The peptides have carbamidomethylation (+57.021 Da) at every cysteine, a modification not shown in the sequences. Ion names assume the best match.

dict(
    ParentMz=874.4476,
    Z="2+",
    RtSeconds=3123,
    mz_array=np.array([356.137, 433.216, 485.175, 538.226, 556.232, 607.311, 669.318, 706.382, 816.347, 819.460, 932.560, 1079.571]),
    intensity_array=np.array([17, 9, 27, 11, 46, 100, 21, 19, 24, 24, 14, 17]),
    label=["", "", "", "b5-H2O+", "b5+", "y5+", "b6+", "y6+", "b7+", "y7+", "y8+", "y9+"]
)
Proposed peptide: [+27.9949]-TPEEALM[+15.9949]ILVPEAYK (very weak)
Measured neutral mass: 1746.881 Da

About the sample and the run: The sample was prepared from Arabidopsis thaliana. The sample: strain: Col-0; time: 2.5 weeks growth; medium: soil, 16 hour photoperiod. Protease: trypsin. Data acquired on Q Exactive.